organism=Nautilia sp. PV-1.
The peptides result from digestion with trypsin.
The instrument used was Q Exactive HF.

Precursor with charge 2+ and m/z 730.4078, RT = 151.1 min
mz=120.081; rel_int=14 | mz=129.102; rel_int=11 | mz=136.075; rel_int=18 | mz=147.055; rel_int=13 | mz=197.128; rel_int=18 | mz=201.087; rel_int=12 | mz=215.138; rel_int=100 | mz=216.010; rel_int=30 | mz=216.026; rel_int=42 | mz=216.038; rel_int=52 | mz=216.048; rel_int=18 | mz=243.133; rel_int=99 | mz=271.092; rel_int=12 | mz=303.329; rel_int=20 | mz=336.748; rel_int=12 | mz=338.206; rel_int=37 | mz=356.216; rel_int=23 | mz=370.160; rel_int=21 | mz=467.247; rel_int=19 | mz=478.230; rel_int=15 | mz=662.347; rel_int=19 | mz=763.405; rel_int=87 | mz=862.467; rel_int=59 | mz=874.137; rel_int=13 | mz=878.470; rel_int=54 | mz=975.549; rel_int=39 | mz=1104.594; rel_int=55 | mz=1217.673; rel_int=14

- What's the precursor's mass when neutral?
  Mass (neutral) 1458.801 Da, computed as (m/z − 1.00728) × 2.

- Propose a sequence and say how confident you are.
  ELIEIVTAIEAMK
Reliability: 99%

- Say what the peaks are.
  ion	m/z
a2	215.138
b2	243.133
y7	763.405
y8	862.467
y10	1104.594
y9	975.549
b3-H2O	338.206
b3	356.216
b4-H2O	467.247
y6	662.347
y4	478.230
y11	1217.673
int EA	201.087
y1-H2O	129.102

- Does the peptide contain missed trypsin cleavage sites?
  Count: 0.

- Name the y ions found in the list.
  y4, y6, y7, y8, y9, y10 and y11.

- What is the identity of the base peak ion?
  The identity of the m/z 215.138 peak is a2: the first 2 residues (EL), charge 1+, minus CO.

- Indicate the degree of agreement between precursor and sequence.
  m/z calculated: 730.4075. Resulting error: +0.5 ppm.